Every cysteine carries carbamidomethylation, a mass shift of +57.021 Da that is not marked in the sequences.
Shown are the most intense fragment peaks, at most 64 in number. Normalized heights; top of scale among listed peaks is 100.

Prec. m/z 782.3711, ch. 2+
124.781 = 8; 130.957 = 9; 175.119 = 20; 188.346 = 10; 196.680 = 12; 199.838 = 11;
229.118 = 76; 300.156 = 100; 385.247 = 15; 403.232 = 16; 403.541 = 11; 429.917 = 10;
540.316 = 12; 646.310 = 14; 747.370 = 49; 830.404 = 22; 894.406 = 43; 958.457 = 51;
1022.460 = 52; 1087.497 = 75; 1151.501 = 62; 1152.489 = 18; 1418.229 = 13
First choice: LDALEQM(+15.99)TQDLDR (0.99)
Mods: oxidation on M7; Elemental formula: C63H106N18O26S; Theoretical neutral mass: 1562.7246 Da; Precursor error: +1.9 ppm; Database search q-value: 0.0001; Observed mass: 1562.728 Da
Identified fragments: 175.119 is y1 | 403.232 is y3 | 646.310 is y5 | 747.370 is y6 | 894.406 is y7 | 1022.460 is y8 | 1151.501 is y9 | 229.118 is b2 | 300.156 is b3 | 830.404 is y7-CH4SO | 958.457 is y8-CH4SO | 1087.497 is y9-CH4SO

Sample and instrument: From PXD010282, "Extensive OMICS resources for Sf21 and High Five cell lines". Species listed for the study: Spodoptera frugiperda and Trichoplusia ni. Sample details: strain: High Five; material: cells; extract: tryptic peptides, high pH reversed-phase prefractionated; method: MaxQuant Andromeda peak list, HCD FTMS. The digestion used trypsin. Charge deconvolution was applied to those fragments whose charge was readable.